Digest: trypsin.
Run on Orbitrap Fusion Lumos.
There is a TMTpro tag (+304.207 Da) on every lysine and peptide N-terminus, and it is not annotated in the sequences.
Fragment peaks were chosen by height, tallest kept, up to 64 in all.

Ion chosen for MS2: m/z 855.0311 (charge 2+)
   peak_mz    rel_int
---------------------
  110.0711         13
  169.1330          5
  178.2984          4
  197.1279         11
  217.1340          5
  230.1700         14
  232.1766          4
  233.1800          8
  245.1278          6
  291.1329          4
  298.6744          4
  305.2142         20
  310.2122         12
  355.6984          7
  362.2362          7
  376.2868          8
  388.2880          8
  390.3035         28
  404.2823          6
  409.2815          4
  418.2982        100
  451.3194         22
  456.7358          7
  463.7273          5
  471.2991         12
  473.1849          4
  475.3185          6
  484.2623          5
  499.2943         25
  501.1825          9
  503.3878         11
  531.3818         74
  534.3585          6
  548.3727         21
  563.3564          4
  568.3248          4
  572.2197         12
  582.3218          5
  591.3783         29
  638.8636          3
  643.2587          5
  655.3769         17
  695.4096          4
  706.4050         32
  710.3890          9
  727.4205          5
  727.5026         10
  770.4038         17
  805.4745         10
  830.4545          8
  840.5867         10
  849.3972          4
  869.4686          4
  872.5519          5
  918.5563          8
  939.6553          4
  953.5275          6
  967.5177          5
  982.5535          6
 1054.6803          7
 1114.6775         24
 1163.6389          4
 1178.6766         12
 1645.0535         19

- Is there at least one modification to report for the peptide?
  Yes. Mods: deamidation on N7 and oxidation on M9.

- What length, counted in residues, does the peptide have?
  10 residues in total.

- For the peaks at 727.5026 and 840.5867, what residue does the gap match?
  It works out to 113.0841, which fits leucine or isoleucine (L/I) (residue mass 113.0841).

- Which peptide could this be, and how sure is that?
    LIPVLVN[Deamidated]GM[Oxidation]K: 0.99

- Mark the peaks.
  169.1330 internal PV-CO, 197.1279 internal PV, 305.2142 intact tag, 310.2122 internal IPV, 390.3035 a1, 409.2815 internal PVLV, 418.2982 b1, 451.3194 y1, 503.3878 a2, 531.3818 b2, 534.3585 y2-CH4SO, 591.3783 y3-CH4SO, 655.3769 y3, 706.4050 y4-CH4SO, 727.5026 b4, 770.4038 y4, 805.4745 y5-CH4SO, 840.5867 b5, 869.4686 y5, 918.5563 y6-CH4SO, 939.6553 b6, 982.5535 y6, 1054.6803 b7, 1114.6775 y8-CH4SO, 1178.6766 y8

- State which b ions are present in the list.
  b1, b2, b4, b5, b6 and b7.

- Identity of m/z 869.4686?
  The peak at m/z 869.4686 comes from y5, that is, the last 5 residues (VNGMK), charge 1+.